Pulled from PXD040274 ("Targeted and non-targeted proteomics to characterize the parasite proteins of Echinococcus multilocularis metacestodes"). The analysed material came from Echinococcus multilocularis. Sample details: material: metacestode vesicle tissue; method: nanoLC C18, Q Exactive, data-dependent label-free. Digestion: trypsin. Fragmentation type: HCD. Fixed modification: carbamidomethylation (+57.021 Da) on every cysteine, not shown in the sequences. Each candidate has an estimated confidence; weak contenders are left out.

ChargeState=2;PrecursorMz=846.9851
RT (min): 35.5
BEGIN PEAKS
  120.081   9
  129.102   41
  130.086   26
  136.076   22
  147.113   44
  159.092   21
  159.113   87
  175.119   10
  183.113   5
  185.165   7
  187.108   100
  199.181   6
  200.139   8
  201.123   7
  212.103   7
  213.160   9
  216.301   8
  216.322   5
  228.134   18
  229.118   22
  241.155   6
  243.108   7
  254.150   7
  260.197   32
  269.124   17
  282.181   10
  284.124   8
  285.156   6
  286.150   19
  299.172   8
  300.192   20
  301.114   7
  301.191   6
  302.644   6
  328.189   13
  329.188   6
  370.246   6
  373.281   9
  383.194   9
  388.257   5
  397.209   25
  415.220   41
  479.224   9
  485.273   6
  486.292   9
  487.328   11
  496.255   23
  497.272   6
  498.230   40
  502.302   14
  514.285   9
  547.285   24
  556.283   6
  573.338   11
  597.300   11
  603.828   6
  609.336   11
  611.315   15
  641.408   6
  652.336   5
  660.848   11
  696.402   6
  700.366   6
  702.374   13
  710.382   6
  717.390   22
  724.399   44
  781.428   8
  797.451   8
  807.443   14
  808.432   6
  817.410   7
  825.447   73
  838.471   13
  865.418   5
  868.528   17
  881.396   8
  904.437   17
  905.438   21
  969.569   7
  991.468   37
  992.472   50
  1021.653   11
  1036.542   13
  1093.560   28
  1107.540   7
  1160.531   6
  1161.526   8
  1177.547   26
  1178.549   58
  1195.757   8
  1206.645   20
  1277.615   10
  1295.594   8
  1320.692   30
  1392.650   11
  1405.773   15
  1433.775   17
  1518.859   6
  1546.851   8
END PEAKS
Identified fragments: 129.10 y_1-H2O, 130.09 y_1-NH3, 147.11 y_1, 260.20 y_2, 269.12 b_2-NH3, 285.16 NGL internal, 286.15 b_2, 373.28 y_3, 487.33 y_4, 496.26 PNGLN internal, 498.23 b_4, 547.29 b_10++, 603.83 b_11++, 609.34 PNGLNL internal, 611.32 b_5, 652.34 b_12-NH3++, 660.85 b_12++, 696.40 a_6, 717.39 b_13++, 724.40 b_6, 797.45 a_7, 807.44 b_7-H2O, 825.45 b_7, 838.47 parent-NH3++, 868.53 y_8, 969.57 y_9, 1036.54 b_9, 1093.56 b_10, 1206.65 b_11, 1320.69 b_12, 1405.77 a_13, 1433.78 b_13, 1518.86 y_14-H2O, 1546.85 b_14
Proposed peptide: REPDIITPNGLNLIK
Reliability: almost certain, 99%
Other candidates: none in contention
Monoisotopic mass: 1691.9570 Da
Precursor mass error: -0.8 ppm
Species: Echinococcus multilocularis
Likely also present: SVLDVWSSDEANQIK [z=2] - 187.11 b_2, 300.19 b_3, 388.26 y_3, 415.22 b_4, 502.30 y_4, 514.29 b_5, 573.34 y_5, 700.37 b_6, 702.37 y_6, 817.41 y_7, 904.44 y_8, 991.47 y_9, 1177.55 y_10